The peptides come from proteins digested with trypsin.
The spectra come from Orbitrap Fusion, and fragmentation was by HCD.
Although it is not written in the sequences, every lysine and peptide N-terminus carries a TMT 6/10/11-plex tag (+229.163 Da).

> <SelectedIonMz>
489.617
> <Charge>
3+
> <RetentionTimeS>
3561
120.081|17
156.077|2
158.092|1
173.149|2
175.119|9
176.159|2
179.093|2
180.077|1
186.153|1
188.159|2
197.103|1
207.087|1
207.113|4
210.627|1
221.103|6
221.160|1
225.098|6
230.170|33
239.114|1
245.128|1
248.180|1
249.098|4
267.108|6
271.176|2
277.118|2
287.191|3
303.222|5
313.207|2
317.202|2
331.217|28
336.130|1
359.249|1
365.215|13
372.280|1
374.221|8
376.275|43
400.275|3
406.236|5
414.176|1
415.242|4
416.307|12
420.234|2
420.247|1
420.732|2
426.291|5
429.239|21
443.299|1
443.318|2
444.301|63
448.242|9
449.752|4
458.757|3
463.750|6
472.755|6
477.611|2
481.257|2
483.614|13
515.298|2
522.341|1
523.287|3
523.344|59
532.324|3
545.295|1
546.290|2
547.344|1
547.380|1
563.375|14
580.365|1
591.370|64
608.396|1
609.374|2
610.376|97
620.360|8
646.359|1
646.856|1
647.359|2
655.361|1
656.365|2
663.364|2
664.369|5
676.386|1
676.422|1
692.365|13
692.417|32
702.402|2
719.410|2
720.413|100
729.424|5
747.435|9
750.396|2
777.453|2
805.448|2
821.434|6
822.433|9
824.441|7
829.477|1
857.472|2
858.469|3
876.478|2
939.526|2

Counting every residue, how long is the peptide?
Number of residues: 8.

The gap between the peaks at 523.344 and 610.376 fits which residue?
Gap 87.032: serine (S), residue mass 87.032.

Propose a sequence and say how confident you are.
TIFEHSFK, probability 99%

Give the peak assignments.
* 720.413 = b4
* 610.376 = y3
* 591.370 = b3
* 444.301 = b2
* 523.344 = y2
* 376.275 = y1
* 230.170 = cleaved tag
* 692.417 = a4
* 331.217 = b1
* 429.239 = b5(2+)
* 120.081 = F immonium
* 563.375 = a3
* 365.215 = y4-H2O(2+)
* 483.614 = prec-H2O(3+)
* 416.307 = a2
* 747.435 = y4
* 374.221 = y4(2+)
* 463.750 = b6-H2O(2+)
* 225.098 = int HS
* 472.755 = b6(2+)
* 267.108 = int EH
* 426.291 = b2-H2O
* 303.222 = a1
* 729.424 = y4-H2O
* 249.098 = int EH-H2O
* 858.469 = y5-H2O
* 876.478 = y5
* 857.472 = b5
* 420.234 = b5-H2O(2+)
* 702.402 = b4-H2O
* 277.118 = int FE
* 546.290 = b7(2+)
* 197.103 = int HS-CO
* 414.176 = int FEH
* 207.087 = int HS-H2O
* 829.477 = a5
* 239.114 = int EH-CO
* 359.249 = y1-NH3